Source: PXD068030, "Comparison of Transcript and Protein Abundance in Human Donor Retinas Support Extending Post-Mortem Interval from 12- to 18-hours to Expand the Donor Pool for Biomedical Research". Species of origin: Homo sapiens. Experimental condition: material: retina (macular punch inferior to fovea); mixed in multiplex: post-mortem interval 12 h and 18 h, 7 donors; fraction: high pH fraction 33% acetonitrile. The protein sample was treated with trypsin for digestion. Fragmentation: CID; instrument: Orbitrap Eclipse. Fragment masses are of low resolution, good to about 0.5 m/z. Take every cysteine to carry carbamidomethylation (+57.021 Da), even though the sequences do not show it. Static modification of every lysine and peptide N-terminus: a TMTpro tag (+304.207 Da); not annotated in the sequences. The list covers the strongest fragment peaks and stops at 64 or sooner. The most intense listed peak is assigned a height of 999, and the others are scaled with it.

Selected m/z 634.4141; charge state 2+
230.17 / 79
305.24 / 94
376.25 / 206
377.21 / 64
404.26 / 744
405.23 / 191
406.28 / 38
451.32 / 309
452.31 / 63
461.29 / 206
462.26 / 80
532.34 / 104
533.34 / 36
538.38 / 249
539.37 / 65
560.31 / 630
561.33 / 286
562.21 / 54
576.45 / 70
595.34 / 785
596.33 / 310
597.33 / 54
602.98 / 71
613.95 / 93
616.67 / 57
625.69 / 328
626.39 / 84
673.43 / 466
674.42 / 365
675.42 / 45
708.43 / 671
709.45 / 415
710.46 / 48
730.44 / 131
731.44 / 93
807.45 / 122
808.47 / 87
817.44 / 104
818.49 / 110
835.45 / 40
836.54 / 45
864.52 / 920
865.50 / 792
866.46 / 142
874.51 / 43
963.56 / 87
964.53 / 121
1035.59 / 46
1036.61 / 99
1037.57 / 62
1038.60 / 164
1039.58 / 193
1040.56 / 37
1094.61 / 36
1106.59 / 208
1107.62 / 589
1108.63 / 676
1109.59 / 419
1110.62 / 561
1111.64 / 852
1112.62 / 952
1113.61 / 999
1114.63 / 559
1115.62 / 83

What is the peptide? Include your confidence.
1. VGVLGSK (confidence 0.99)

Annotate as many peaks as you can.
  376.25 a1
  404.26 b1
  405.23 b1 13C
  451.32 y1
  452.31 y1 13C
  461.29 b2
  462.26 b2 13C
  532.34 a3
  538.38 y2
  539.37 y2 13C
  560.31 b3
  561.33 b3 13C
  595.34 y3
  596.33 y3 13C
  625.69 precursor-H2O²⁺
  626.39 precursor-NH3²⁺
  673.43 b4
  708.43 y4
  730.44 b5
  807.45 y5
  817.44 b6
  864.52 y6

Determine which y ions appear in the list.
y1, y2, y3, y4, y5 and y6.

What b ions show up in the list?
b1, b2, b3, b4, b5 and b6.